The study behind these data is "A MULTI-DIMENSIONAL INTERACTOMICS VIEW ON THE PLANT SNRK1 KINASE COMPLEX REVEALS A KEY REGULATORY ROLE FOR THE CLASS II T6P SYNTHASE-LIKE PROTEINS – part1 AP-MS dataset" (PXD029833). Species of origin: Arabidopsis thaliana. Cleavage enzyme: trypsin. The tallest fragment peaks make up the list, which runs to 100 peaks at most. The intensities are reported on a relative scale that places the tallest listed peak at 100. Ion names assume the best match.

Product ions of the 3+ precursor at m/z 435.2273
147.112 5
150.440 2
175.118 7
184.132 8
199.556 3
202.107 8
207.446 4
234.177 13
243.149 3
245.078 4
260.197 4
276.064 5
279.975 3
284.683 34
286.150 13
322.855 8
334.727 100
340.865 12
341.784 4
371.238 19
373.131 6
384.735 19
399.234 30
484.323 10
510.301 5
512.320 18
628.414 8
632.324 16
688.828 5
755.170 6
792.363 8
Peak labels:
147.112  y1 +K
260.197  y2 +L
632.324  y5 +DEQ
792.363  y6 +C(cam)
286.150  b2 +RE
399.234  b3 +I
512.320  b4 +L
371.238  a3
484.323  a4
Top candidate: REILC(cam)DEQLK
Match confidence: very high
Modified residues: carbamidomethylation on C5
Molecular formula: C54H94N16O19S
Mass error: -0.1 ppm
Bond coverage: 6 of 9
Source protein: (thale cress) hypothetical protein (At2g35605, A0A178VYP2)
Location: 74-83
Species: Arabidopsis thaliana
Neutral mass: 1302.660 Da
Stretches of unproven order: R1-E2, D6-Q8